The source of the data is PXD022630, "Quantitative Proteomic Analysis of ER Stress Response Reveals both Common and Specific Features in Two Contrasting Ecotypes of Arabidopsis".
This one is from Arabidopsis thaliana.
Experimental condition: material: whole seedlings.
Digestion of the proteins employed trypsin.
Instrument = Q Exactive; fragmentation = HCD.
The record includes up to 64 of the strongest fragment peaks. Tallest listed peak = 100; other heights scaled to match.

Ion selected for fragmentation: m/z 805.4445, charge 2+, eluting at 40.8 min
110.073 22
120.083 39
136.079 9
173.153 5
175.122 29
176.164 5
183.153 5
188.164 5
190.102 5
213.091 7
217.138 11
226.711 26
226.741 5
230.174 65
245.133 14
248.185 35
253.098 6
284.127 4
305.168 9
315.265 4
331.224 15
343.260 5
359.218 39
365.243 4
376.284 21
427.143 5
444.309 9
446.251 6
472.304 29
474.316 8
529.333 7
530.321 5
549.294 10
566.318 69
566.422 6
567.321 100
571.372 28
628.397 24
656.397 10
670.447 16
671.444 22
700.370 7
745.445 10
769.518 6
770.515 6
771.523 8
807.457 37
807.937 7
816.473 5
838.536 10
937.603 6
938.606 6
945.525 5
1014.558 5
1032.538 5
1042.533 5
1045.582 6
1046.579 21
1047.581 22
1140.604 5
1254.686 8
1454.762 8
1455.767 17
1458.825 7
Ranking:
* (tmt)-EIVVVC(cam)DPFFR 99%
Molecular formula: C72[13C]4H117N16[15N]O19S | Monoisotopic mass: 1608.8537 Da | Error: +12.9 ppm | Explained intensity: 38% | Bond coverage: 7 of 10 | Neutral mass: 1608.874 Da | Stretches of unproven order: C6-D7, P8-F10
Identified fragments: 175.122: y1; 566.318: y4; 359.218: b1; 472.304: b2; 571.372: b3; 670.447: b4; 769.518: b5; 305.168: y2-NH3; 549.294: y4-NH3; 331.224: a1; 444.309: a2; 120.083: immonium F; 230.174: tag ion